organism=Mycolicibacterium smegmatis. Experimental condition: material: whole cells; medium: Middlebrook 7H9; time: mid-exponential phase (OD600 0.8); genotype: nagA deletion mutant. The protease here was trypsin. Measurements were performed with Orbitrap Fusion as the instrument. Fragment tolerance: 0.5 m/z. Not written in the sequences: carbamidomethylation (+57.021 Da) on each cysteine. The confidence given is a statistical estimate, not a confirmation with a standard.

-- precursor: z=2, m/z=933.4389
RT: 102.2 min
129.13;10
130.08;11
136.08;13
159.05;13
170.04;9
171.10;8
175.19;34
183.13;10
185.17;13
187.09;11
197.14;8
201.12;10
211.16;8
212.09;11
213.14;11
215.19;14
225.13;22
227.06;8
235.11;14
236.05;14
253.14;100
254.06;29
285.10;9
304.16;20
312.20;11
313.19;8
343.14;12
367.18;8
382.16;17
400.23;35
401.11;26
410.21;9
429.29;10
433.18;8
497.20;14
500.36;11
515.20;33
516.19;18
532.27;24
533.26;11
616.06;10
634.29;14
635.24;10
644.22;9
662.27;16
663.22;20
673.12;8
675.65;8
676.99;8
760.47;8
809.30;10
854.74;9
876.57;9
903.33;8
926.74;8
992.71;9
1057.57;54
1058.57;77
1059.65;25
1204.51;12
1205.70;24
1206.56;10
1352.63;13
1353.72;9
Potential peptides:
1) DHFDFFPLTVDVEER (prob. 99%)
Modifications: none | Elemental formula: C86H120N20O27 | Precursor mass error: +0.0 ppm | Cleavages seen: 9 of 14 | Protein: Polyribonucleotide nucleotidyltransferase (pnp, A0QVQ5) | Residues: 64-78 | Organism: Mycolicibacterium smegmatis | Order not fixed by the main ion series: D1-H2, P7-D11
Fragment annotation:
129.13;10 <none>
130.08;11 <none>
136.08;13 <none>
159.05;13 <none>
170.04;9 <none>
171.10;8 <none>
175.19;34 <y1>
183.13;10 <none>
185.17;13 <none>
187.09;11 <none>
197.14;8 <none>
201.12;10 <none>
211.16;8 <none>
212.09;11 <none>
213.14;11 <none>
215.19;14 <none>
225.13;22 <a2>
227.06;8 <none>
235.11;14 <b2-18>
236.05;14 <none>
253.14;100 <b2>
254.06;29 <none>
285.10;9 <none>
304.16;20 <y2>
312.20;11 <none>
313.19;8 <none>
343.14;12 <none>
367.18;8 <none>
382.16;17 <b3-18>
400.23;35 <b3>
401.11;26 <none>
410.21;9 <none>
429.29;10 <none>
433.18;8 <y3>
497.20;14 <b4-18>
500.36;11 <none>
515.20;33 <b4>
516.19;18 <none>
532.27;24 <y4>
533.26;11 <none>
616.06;10 <none>
634.29;14 <a5>
635.24;10 <none>
644.22;9 <b5-18>
662.27;16 <b5>
663.22;20 <none>
673.12;8 <none>
675.65;8 <none>
676.99;8 <none>
760.47;8 <none>
809.30;10 <b6>
854.74;9 <none>
876.57;9 <none>
903.33;8 <none>
926.74;8 <none>
992.71;9 <none>
1057.57;54 <y9>
1058.57;77 <none>
1059.65;25 <none>
1204.51;12 <y10>
1205.70;24 <none>
1206.56;10 <none>
1352.63;13 <none>
1353.72;9 <none>